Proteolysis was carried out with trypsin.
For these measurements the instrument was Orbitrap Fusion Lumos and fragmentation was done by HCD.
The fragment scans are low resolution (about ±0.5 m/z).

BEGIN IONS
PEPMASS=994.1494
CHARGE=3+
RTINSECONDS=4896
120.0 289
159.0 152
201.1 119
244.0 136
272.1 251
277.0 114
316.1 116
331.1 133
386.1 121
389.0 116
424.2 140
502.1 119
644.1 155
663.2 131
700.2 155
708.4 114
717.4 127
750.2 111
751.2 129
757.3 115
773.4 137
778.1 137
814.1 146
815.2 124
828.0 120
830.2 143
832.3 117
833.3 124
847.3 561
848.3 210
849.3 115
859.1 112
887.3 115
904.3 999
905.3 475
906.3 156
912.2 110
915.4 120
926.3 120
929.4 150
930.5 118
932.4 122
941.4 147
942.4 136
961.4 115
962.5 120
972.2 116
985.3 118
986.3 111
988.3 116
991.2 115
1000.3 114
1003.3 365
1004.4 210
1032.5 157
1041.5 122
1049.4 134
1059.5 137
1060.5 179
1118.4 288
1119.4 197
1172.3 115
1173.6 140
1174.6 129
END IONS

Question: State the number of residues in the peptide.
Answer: The peptide is 27 residues long.

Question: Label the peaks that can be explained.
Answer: 272.1 y2, 386.1 y3, 663.2 y5, 750.2 y6, 847.3 y7, 424.2 y7(2+), 904.3 y8, 1003.3 y9, 1118.4 y10, 961.4 y17(2+), 159.0 b2, 389.0 b4, 502.1 b5, 832.3 b8, 1059.5 b10, 887.3 y8-NH3, 985.3 y9-H2O, 700.2 b7-NH3, 708.4 b13-H2O(2+), 988.3 precursor-H2O(3+), 120.0 Imm-F, 848.3 y7+i, 905.3 y8+i, 1004.4 y9+i, 1119.4 y10+i

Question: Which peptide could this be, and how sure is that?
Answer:
1) SADDLTNDKVLNFLTSQDVGPSNYNPR - firm, 99%

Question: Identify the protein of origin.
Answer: Uncharacterized protein (A0A913X4A9), residues 667 to 693 (not unique: other genes encoding it, 1).

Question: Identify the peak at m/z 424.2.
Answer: The signal at m/z 424.2 is annotated y7(2+): the last 7 residues (PSNYNPR), charge 2+.

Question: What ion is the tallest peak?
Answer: For m/z 904.3, the assignment is y8: the last 8 residues (GPSNYNPR), charge 1+.